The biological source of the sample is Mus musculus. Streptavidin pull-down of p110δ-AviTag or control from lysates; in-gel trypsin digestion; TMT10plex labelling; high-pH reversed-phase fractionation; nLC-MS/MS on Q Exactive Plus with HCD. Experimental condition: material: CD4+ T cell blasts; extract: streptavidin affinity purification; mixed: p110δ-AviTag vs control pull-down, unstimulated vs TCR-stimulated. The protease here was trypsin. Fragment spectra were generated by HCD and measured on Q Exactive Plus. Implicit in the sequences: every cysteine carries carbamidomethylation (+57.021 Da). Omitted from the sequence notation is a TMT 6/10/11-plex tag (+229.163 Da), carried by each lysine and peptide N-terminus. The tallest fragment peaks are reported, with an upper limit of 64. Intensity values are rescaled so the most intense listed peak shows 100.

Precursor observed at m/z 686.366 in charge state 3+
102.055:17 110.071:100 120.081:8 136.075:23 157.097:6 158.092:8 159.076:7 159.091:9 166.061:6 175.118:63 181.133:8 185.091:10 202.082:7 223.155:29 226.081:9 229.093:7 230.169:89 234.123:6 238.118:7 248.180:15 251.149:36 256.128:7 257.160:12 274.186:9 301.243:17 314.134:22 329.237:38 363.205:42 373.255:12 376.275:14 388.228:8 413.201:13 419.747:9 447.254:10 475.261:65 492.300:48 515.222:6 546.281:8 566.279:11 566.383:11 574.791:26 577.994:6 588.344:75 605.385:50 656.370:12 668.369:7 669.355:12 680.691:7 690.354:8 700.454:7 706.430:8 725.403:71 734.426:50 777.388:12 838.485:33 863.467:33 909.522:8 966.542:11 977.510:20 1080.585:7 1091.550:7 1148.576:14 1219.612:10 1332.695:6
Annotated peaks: [(175.118, "y1 +R"), (274.186, "y2 +V"), (388.228, "y3 +N"), (475.261, "y4 +S"), (588.344, "y5 +I"), (725.403, "y6 +H"), (363.205, "y6 2+"), (838.485, "y7 +L"), (419.747, "y7 2+"), (909.522, "y8 +A"), (966.542, "y9 +G"), (1080.585, "y10 +N"), (329.237, "b1 +V"), (492.300, "b2 +Y"), (605.385, "b3 +L"), (734.426, "b4 +E"), (863.467, "b5 +E"), (977.510, "b6 +N"), (1091.550, "b7 +N"), (1148.576, "b8 +G"), (1219.612, "b9 +A"), (1332.695, "b10 +L"), (158.092, "y1-NH3"), (257.160, "y2-NH3"), (301.243, "a1"), (706.430, "a4"), (680.691, "parent-NH3 3+"), (202.082, "int(SN)"), (223.155, "int(LH-CO)"), (229.093, "int(NN)"), (251.149, "int(LH)"), (102.055, "imm(E)"), (110.071, "imm(H)"), (136.075, "imm(Y)"), (230.169, "cleaved tag")]
Ranked matches:
1. VYLEENNGALHISNVR (confidence 0.99)
Modifications: only the fixed ones; Formula: C87[13C]4H146N25[15N]O28; Calculated monoisotopic mass: 2056.0904 Da; Share of listed intensity explained: 78%; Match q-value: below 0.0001; Source protein: CD48 antigen (Cd48, P18181); Organism: Mus musculus; Neutral mass: 2056.076 Da; Residues whose order the peaks leave open: none